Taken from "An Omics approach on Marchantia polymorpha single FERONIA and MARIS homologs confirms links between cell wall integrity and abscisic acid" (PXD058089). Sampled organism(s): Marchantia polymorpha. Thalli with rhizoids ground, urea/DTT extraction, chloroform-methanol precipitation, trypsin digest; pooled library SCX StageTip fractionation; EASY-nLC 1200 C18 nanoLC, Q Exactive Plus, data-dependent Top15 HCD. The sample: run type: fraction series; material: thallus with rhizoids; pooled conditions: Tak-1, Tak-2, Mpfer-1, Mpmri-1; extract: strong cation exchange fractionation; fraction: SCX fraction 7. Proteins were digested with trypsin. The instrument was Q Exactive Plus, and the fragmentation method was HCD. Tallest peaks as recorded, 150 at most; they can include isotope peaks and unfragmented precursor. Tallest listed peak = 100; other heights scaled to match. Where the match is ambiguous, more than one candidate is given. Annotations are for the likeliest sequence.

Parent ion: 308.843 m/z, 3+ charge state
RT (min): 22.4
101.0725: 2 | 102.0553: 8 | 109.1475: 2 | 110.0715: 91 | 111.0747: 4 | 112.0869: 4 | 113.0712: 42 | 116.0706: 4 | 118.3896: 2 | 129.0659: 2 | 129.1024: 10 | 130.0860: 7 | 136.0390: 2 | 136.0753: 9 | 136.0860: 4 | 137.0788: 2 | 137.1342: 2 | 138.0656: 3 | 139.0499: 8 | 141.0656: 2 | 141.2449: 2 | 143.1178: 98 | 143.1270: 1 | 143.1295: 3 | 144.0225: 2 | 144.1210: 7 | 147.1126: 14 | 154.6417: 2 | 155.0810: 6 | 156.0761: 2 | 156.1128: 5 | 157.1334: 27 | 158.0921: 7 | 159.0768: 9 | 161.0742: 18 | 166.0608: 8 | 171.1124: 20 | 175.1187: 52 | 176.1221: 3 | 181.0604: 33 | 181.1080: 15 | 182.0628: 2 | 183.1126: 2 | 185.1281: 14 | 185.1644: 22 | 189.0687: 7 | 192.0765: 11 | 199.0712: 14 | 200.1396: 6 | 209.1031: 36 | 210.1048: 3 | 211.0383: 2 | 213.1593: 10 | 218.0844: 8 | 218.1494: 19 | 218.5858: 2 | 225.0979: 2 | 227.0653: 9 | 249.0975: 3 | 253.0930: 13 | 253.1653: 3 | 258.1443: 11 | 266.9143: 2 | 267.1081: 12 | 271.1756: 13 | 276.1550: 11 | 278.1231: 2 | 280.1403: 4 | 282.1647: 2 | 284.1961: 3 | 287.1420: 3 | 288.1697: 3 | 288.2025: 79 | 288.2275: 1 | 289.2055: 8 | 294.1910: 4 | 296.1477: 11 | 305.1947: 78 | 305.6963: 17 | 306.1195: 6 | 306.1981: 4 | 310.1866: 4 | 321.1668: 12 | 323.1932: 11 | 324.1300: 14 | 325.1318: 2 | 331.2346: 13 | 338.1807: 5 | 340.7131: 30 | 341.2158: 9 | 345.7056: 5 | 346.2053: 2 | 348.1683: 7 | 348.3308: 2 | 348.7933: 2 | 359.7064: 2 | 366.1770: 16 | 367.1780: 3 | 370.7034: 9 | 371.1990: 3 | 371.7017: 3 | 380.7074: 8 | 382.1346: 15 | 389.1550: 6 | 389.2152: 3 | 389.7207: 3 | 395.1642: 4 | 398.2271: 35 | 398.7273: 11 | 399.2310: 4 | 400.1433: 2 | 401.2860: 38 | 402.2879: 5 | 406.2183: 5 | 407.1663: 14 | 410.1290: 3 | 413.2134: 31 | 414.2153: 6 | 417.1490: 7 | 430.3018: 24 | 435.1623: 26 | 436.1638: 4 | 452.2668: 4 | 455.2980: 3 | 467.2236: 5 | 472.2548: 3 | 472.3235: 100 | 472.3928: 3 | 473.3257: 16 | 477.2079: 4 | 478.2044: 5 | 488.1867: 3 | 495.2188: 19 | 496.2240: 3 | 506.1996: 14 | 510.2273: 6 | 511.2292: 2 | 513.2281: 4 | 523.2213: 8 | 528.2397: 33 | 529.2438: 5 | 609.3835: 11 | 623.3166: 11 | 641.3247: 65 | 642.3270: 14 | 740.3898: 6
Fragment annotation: 147.11 is y1+ +K | 276.16 is y2+ +E | 413.21 is y3+ +H | 528.24 is y4+ +D | 641.32 is y5+ +I | 321.17 is y5++ | 740.39 is y6+ +V | 370.70 is y6++ | 406.22 is y7++ +A | 185.13 is b2+ +IA | 284.20 is b3+ +V | 129.10 is y1-H2O+ | 130.09 is y1-NH3+ | 258.14 is y2-H2O+ | 510.23 is y4-H2O+ | 623.32 is y5-H2O+ | 157.13 is a2+ | 366.18 is internal IDH | 382.13 is internal DHE | 495.22 is internal IDHE | 102.06 is immonium E | 110.07 is immonium H | 111.07 is immonium H isotope | 367.18 is internal IDH isotope | 414.22 is y3+ isotope | 496.22 is internal IDHE isotope | 511.23 is y4-H2O+ isotope | 529.24 is y4+ isotope | 642.33 is y5+ isotope
Possible sequences:
1) IAVIDHEK (99%)
Modified residues: none
Molecular formula: C41H69N11O13
Monoisotopic mass: 923.5076 Da
Share of listed intensity explained: 26%
Bond coverage: 7 of 7
Neutral mass: 923.507 Da
Residues whose order the peaks leave open: none